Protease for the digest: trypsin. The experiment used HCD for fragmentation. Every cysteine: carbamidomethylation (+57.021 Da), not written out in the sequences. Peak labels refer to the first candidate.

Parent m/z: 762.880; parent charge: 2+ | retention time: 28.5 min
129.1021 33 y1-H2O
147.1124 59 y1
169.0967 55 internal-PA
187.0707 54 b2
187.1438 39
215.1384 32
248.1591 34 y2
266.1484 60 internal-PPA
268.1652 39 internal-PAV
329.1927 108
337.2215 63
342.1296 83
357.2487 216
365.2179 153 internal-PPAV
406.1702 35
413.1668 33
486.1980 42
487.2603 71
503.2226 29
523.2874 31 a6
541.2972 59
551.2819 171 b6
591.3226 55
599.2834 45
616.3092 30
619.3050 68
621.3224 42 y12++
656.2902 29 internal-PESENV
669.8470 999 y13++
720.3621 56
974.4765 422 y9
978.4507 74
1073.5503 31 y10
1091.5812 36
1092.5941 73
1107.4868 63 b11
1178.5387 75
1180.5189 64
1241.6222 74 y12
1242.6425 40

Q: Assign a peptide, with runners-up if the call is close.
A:
  GEPPAVPESENVATK: high

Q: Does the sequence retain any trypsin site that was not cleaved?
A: None.

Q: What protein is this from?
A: PR domain zinc finger protein 15 (PRDM15, P57071), residues 246 to 260.

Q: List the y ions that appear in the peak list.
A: y1, y2, y9, y10, y12 and y13.

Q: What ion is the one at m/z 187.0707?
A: What appears at m/z 187.0707 is b2, namely the first 2 residues (GE), charge 1+.